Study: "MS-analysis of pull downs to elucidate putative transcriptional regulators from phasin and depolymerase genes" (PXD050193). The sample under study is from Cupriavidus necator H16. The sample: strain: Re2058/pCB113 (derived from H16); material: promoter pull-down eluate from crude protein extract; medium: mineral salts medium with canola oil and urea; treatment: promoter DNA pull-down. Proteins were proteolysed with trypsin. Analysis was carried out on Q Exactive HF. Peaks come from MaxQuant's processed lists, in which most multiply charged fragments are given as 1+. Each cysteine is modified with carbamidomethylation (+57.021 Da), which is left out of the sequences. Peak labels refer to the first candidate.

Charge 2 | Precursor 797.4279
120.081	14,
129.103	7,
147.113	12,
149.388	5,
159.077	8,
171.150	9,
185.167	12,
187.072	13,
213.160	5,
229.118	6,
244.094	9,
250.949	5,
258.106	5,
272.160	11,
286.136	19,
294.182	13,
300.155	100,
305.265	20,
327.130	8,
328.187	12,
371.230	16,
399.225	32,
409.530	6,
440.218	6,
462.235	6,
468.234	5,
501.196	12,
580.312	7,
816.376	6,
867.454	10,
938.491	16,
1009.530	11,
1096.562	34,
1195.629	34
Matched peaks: imm F 120.081 | y1-H2O 129.103 | y1 147.113 | a2 159.077 | int(LV-CO) 185.167 | b2 187.072 | int(LV) 213.160 | int(DL) 229.118 | a3 272.160 | y2 294.182 | b3 300.155 | int(DLV) 328.187 | a4 371.230 | b4 399.225 | y4-NH3 462.235 | y5 580.312 | y8 867.454 | y9 938.491 | y10 1009.530 | y11 1096.562 | y12 1195.629
Suggested sequence: ADLVVSAASSLTNAFK (confidence 99%)
Calculated mass: 1592.8410 Da
Cleavages seen: 10 of 15
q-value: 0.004
Protein: ABC-type transporter, periplasmic component: MolT family (modA, Q0KDU6)
Species: Cupriavidus necator
Specificity: one end was not made by the enzyme
Residues whose order the peaks leave open: A1-D2, S9-L11, T12-A14